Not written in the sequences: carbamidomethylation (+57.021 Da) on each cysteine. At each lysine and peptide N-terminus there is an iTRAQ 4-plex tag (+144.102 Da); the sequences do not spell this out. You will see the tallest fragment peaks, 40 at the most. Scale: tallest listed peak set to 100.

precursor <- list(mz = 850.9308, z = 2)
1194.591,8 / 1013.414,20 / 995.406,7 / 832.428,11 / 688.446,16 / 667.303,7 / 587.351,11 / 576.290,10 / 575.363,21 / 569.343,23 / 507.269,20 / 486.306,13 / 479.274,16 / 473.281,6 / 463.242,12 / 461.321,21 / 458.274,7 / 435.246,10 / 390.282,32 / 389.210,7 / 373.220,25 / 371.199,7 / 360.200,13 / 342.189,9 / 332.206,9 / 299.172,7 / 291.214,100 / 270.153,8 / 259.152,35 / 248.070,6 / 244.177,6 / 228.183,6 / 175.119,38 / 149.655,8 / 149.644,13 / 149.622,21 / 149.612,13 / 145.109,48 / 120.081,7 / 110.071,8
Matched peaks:
- 291.214: y1
- 390.282: y2
- 461.321: y3
- 575.363: y4
- 688.446: y5
- 1194.591: y10
- 259.152: b1
- 360.200: b2
- 507.269: b3
- 667.303: b4
- 1013.414: b8
- 342.189: b2-H2O
- 995.406: b8-H2O
- 332.206: a2
- 479.274: a3
- 248.070: int CS
- 299.172: int LNA
- 120.081: immonium F
- 145.109: intact tag
Leading candidate: NTFCSGSDLNAVK (secure)
Mods: only the fixed ones; Elemental formula: C66[13C]6H117N19[15N]2O24S; Calculated monoisotopic mass: 1699.8443 Da; Precursor mass error: +1.6 ppm; Intensity explained: 60%; Precursor neutral mass: 1699.847 Da; Residues the ladder does not order: S5-D8

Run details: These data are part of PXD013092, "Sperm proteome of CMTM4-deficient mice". Origin (species): Mus musculus. The sample: material: sperm; itraq mix: Cmtm4 knockout and wild type. Protease for the digest: trypsin. MS used: Q Exactive.